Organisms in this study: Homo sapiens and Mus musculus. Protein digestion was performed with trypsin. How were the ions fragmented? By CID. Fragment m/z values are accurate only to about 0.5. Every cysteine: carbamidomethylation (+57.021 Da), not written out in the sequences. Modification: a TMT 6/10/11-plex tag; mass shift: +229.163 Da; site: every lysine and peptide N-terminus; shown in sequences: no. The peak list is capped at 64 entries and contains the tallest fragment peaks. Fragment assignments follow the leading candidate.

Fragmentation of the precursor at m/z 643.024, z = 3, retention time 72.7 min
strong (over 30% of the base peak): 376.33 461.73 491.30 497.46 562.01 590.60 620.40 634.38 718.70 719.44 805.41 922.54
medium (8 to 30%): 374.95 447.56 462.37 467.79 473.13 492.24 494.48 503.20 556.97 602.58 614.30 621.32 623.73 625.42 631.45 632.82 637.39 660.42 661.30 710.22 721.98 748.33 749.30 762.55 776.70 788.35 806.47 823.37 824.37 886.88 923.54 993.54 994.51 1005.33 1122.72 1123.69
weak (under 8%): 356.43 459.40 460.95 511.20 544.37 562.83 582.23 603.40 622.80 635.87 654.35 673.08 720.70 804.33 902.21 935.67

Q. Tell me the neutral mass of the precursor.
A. The neutral mass is 1926.050 Da, from (m/z − 1.00728) × 3.

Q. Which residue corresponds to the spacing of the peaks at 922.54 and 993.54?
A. The gap is 71.00, which matches alanine (A), residue mass 71.04.

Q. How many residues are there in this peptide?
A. Its length is 13 residues.

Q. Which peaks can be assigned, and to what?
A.
y1 376.33
y2 491.30
y3 620.40
y4 748.33
y5 805.41
y6(2+) 467.79
y7(2+) 503.20
y9(2+) 634.38
b4 660.42
b5 823.37
b6 922.54
b6(2+) 461.73
b7 993.54
b7(2+) 497.46
b8 1122.72
b8(2+) 562.01
b9(2+) 590.60
b10(2+) 654.35
b11(2+) 718.70
b12(2+) 776.70
y5-17 788.35
y9-18(2+) 625.42
y2+i 492.24
y3+i 621.32
y5+i 806.47
b6+i 923.54

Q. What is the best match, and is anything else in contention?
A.
#1 IAVFYVAEGQEDK, secure, 99%

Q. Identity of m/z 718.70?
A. m/z 718.70 represents b11(2+), namely the first 11 residues (IAVFYVAEGQE), charge 2+.

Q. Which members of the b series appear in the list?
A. b4, b5, b6, b7, b8, b9, b10, b11 and b12.

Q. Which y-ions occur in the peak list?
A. y1, y2, y3, y4, y5, y6, y7 and y9.

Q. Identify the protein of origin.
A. Ral GTPase-activating protein subunit alpha-1 (RALGAPA1, Q6GYQ0, Homo sapiens), residues 1810 to 1822 (not unique: other genes encoding it, 1).